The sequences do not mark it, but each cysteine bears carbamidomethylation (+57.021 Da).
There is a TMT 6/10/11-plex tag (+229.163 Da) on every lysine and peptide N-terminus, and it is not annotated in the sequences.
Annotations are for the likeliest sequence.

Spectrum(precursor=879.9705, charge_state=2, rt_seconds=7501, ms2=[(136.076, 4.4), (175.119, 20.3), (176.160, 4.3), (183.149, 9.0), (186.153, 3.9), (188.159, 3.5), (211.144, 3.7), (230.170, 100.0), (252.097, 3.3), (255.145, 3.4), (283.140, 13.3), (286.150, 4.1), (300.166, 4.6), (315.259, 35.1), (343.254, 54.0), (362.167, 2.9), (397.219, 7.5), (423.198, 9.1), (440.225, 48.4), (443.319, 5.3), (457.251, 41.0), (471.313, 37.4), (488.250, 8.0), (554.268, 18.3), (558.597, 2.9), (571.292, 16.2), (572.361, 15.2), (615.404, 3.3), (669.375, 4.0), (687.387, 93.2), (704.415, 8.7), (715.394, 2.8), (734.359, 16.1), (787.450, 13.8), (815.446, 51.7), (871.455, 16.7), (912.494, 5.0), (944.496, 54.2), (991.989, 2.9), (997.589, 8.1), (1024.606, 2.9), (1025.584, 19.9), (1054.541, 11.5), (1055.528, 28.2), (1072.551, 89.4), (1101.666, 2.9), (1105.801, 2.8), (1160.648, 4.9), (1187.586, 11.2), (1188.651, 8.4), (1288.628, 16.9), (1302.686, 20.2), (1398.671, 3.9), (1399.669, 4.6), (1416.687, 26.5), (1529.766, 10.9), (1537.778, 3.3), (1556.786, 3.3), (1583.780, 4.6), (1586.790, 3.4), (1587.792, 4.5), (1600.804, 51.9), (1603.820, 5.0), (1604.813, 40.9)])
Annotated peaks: 175.119 [y1], 457.251 [y4], 571.292 [y5], 734.359 [y6], 944.496 [y8], 1072.551 [y9], 1187.586 [y10], 1288.628 [y11], 1416.687 [y12], 343.254 [b1], 471.313 [b2], 572.361 [b3], 687.387 [b4], 815.446 [b5], 912.494 [b6], 1025.584 [b7], 1188.651 [b8], 1302.686 [b9], 286.150 [y2-NH3], 440.225 [y4-NH3], 554.268 [y5-NH3], 1055.528 [y9-NH3], 1398.671 [y12-H2O], 1399.669 [y12-NH3], 669.375 [b4-H2O], 315.259 [a1], 443.319 [a2], 787.450 [a5], 997.589 [a7], 1160.648 [a8], 871.455 [precursor-NH3²⁺], 183.149 [internal PI-CO], 211.144 [internal PI], 283.140 [internal PGQ], 488.250 [internal PIYN], 136.076 [immonium Y], 230.170 [cleaved tag]
Interpretation: LQTDQPIYNPGQR
Match probability: 99%
Modified residues: only the fixed ones
Chemical formula: C74[13C]4H124N21[15N]O24
Explained intensity: 82%
Bond coverage: 10 of 12
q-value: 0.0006
Observed mass: 1757.926 Da
Order not fixed by the main ion series: P10-Q12

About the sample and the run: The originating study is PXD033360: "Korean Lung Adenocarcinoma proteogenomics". Organism: Homo sapiens. Cryo-pulverized tissue lysed in 8 M urea, reduced, alkylated, LysC/trypsin digested, TMT 10-plex labelled, high-pH reversed-phase fractionated (24 fractions), nanoLC C18 50 cm, 180 min gradient, Q Exactive DDA HCD. Sample details: material: lung tissue; clinical group: never-smoker lung adenocarcinoma without EGFR or ALK alteration; extract: tryptic peptides, high-pH reversed-phase fraction, global proteome; fraction: 15. Digestion protease: trypsin. Spectra were recorded on Q Exactive using HCD fragmentation.